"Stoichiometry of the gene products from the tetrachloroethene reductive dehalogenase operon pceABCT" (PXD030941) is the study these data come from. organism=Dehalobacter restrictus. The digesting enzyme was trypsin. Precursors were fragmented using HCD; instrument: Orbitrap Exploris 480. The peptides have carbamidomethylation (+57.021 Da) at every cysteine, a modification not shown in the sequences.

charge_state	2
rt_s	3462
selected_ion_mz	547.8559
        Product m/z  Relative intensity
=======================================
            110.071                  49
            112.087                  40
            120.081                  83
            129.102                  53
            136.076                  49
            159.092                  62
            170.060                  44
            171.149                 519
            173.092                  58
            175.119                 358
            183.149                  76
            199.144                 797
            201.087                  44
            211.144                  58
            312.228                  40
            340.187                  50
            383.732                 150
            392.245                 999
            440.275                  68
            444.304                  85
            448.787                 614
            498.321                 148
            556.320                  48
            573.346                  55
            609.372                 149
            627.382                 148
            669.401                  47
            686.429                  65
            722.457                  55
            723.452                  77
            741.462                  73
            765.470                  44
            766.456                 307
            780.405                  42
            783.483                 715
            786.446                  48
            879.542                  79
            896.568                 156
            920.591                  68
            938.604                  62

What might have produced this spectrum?
  VVLPIELRR: 0.99

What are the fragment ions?
112.087 is R-NH3 immonium; 171.149 is a2; 175.119 is y1; 183.149 is int LP-CO; 199.144 is b2; 211.144 is int LP; 312.228 is b3; 340.187 is int PIE; 383.732 is y6-NH3²⁺; 392.245 is y6²⁺; 440.275 is y7-NH3²⁺; 444.304 is y3; 448.787 is y7²⁺; 498.321 is y8²⁺; 556.320 is y4-NH3; 573.346 is y4; 609.372 is int PIELR; 669.401 is y5-NH3; 686.429 is y5; 765.470 is y6-H2O; 766.456 is y6-NH3; 783.483 is y6; 879.542 is y7-NH3; 896.568 is y7; 920.591 is b8

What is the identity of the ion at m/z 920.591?
The peak at m/z 920.591 is the ion b8, which here means the first 8 residues (VVLPIELR), charge 1+.

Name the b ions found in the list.
b2, b3 and b8.